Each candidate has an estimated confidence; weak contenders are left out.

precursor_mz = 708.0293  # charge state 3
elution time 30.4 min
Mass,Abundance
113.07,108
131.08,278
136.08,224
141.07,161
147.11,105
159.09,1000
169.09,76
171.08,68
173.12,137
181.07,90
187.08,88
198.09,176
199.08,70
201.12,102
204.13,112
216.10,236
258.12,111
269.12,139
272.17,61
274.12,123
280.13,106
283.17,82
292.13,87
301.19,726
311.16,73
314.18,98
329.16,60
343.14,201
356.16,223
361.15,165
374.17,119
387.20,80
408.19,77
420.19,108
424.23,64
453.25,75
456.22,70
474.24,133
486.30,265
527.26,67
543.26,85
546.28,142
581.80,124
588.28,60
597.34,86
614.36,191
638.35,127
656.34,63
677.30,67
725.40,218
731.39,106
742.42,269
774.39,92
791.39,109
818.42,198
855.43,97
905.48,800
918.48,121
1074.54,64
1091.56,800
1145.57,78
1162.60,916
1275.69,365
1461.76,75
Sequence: ASQSISSWLAWYQQK(+57.02)PGK [good, 90%]
PTMs: carbamidomethylation on K15
Theoretical neutral mass: 2121.0643 Da
Precursor mass error: +0.8 ppm
Explained intensity: 80%
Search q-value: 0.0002
From protein: Immunoglobulin kappa variable 1-5 (IGKV1-5, P01602)
Species: Homo sapiens
Measured neutral mass: 2121.066 Da
Residues whose order the peaks leave open: A1-Q3, G17-K18
Annotation: 159.09 W immonium | 1162.60 y9 | 905.48 y7 | 1091.56 y8 | 301.19 y3 | 1275.69 y10 | 131.08 a2 | 742.42 y6 | 486.30 y4 | 216.10 SQ internal | 136.08 Y immonium | 356.16 b4-H2O | 725.40 y6-NH3 | 343.14 SSW-H2O internal | 818.42 y13++ | 614.36 y5 | 198.09 SQ-H2O internal | 361.15 SSW internal | 546.28 y8++ | 269.12 b3-H2O | 474.24 ISSW internal | 638.35 y10++ | 581.80 y9++ | 274.12 SW internal | 918.48 y15++ | 374.17 b4 | 204.13 y2 | 258.12 AW internal | 420.19 YQQ internal | 731.39 y11++ | 201.12 SI internal | 314.18 QK(+57.02) internal | 292.13 YQ internal | 597.34 y5-NH3 | 1145.57 y9-NH3 | 1461.76 y11 | 1074.54 y8-NH3

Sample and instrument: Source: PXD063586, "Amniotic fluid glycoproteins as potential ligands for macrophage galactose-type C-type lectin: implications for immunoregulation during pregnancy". The biological material was derived from Homo sapiens. The sample: material: amniotic fluid. The proteins were cleaved with trypsin. Note that the instrument was Orbitrap Exploris 480.